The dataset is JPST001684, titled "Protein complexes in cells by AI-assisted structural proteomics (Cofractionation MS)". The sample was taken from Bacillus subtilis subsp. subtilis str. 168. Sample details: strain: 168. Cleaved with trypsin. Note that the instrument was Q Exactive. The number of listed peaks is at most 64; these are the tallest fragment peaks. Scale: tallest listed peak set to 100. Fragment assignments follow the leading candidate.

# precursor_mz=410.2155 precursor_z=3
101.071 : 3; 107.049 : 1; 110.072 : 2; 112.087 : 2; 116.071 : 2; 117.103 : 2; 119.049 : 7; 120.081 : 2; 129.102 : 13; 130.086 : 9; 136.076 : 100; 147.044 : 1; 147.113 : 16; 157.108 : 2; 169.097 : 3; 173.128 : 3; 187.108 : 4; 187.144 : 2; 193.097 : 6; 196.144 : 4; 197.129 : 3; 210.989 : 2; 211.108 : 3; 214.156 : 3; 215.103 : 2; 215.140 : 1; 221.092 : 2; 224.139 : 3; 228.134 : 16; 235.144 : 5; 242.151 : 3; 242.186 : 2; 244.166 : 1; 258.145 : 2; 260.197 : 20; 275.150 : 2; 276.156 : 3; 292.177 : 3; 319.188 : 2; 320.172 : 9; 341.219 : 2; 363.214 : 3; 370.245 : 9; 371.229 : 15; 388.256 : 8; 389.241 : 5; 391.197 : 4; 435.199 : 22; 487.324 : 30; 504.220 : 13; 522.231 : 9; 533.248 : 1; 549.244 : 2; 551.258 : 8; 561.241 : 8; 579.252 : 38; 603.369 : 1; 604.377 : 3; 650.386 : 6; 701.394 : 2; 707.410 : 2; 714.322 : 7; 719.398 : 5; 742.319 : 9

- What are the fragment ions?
    147.113 y1 +K
  260.197 y2 +L
  388.256 y3 +Q
  487.324 y4 +V
  244.166 y4^2+
  650.386 y5 +Y
  707.410 y6 +G
  320.172 b2 +RY
  435.199 b3 +D
  522.231 b4 +S
  579.252 b5 +G
  742.319 b6 +Y
  129.102 y1-H2O
  130.086 y1-NH3
  242.186 y2-H2O
  370.245 y3-H2O
  371.229 y3-NH3
  504.220 b4-H2O
  561.241 b5-H2O
  292.177 a2
  551.258 a5
  714.322 a6
  193.097 int GY-CO
  214.156 int QL-CO
  221.092 int GY
  228.134 int VQ
  242.151 int QL
  341.219 int VQL
  391.197 int YVQ
  101.071 imm. Q
  112.087 imm. R-NH3
  136.076 imm. Y

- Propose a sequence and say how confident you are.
  RYDSGYVQLK - 0.99

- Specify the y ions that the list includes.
  y1, y2, y3, y4, y5 and y6.

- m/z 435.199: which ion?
  It is b3 at m/z 435.199: the first 3 residues (RYD), charge 1+.